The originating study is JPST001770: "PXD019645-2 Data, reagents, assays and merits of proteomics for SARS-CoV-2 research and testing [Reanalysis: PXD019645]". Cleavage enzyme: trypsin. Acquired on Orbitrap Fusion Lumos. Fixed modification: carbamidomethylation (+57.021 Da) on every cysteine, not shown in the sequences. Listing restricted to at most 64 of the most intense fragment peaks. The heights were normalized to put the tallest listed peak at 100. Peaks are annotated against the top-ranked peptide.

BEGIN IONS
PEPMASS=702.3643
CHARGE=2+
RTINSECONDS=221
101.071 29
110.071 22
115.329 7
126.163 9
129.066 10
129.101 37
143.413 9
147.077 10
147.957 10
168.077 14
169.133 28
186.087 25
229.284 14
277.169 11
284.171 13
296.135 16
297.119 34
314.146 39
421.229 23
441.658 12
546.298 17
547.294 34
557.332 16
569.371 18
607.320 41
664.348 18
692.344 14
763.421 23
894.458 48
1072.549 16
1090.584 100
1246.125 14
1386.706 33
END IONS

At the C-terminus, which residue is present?
Lysine (K).

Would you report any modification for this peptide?
No.

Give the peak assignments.
- 284.17: y2
- 421.23: y3
- 664.35: y6
- 763.42: y7
- 894.46: y8
- 1090.58: y10
- 186.09: b2
- 314.15: b3
- 129.10: y1-18
- 168.08: b2-18
- 296.14: b3-18
- 297.12: b3-17
- 101.07: a1
- 110.07: immonium H

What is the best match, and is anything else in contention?
QGQPVMVSGVHHK - 99%

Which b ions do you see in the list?
b2 and b3.

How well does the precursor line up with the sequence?
Using the theoretical m/z of 702.3643, one obtains an error of +0.1 ppm.